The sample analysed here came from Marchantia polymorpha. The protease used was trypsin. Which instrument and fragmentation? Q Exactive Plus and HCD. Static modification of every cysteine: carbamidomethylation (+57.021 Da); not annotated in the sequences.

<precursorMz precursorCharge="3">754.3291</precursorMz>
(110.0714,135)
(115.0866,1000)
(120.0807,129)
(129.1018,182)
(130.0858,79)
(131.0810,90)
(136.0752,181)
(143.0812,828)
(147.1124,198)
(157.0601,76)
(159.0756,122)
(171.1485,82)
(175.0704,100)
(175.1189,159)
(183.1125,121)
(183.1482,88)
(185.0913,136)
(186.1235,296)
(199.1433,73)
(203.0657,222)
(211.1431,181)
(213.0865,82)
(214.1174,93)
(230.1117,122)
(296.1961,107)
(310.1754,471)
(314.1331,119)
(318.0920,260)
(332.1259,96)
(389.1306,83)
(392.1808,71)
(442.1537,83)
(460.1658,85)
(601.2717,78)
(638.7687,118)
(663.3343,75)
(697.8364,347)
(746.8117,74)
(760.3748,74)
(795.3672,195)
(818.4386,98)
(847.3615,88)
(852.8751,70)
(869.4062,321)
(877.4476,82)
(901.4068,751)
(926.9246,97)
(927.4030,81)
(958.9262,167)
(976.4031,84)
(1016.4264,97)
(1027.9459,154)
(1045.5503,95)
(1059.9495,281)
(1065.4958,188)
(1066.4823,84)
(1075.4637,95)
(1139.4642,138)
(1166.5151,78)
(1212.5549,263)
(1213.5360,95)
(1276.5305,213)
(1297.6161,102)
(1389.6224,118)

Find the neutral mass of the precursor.
From (m/z − 1.00728) × 3 we get 2259.965 Da.

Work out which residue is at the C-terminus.
It is lysine (K).

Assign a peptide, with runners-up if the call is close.
- AASDDPDTVLHYEFM[+15.9949]QDYK (prob. 0.99)

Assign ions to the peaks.
Imm-H: 110.0714
a2+: 115.0866
Imm-F: 120.0807
y1-H2O+: 129.1018
y1-NH3+: 130.0858
AS-CO internal: 131.0810
Imm-Y: 136.0752
b2+: 143.0812
y1+: 147.1124
AS internal: 159.0756
SD-CO internal: 175.0704
DP-CO internal: 185.0913
SD internal: 203.0657
DP internal: 213.0865
b3+: 230.1117
y2+: 310.1754
PDT internal: 314.1331
SDD internal: 318.0920
ASDD internal: 389.1306
b5-H2O+: 442.1537
b5+: 460.1658
y9++: 638.7687
y12++: 795.3672
y6+: 847.3615
y13++: 852.8751
y14-CH4SO++: 869.4062
y14++: 901.4068
y15-CH4SO++: 926.9246
y15++: 958.9262
y7+: 976.4031
y16++: 1016.4264
y17-CH4SO++: 1027.9459
y17++: 1059.9495
y8-CH4SO+: 1075.4637
y8+: 1139.4642
y9+: 1276.5305
y10+: 1389.6224

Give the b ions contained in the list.
b2, b3 and b5.

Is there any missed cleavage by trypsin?
Zero.

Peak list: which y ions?
y1, y2, y6, y7, y8, y9, y10, y12, y13, y14, y15, y16 and y17.